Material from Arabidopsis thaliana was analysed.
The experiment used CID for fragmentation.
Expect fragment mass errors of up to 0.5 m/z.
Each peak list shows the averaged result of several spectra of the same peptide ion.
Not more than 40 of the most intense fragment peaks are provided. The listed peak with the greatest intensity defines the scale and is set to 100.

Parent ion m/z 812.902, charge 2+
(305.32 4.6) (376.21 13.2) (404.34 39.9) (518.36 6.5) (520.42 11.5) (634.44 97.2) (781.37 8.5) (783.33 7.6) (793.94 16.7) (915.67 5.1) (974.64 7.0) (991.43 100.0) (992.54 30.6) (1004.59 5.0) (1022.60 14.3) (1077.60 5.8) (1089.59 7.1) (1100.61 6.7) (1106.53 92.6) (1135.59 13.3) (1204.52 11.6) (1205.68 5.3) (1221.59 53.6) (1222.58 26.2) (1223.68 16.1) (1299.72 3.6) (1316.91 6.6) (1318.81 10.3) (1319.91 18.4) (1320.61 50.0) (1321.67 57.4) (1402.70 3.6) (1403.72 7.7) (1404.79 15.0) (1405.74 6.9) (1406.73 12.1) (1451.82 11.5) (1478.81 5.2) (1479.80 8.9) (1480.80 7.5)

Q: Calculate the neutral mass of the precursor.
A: 1623.789 Da, the result of (m/z minus 1.00728) times 2.

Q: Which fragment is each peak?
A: 991.43 -> y9 | 1106.53 -> y10 | 1221.59 -> y11 | 404.34 -> b1 | 634.44 -> b3 | 1022.60 -> b7 | 1135.59 -> b8 | 974.64 -> y9-NH3 | 1089.59 -> y10-NH3 | 1004.59 -> b7-H2O | 376.21 -> a1 | 1204.52 -> y11-NH3 or b9-H2O | 992.54 -> y9 isotope

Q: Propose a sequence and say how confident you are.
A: [+304.2054]-VDDGDSEISLDR - very high, 99%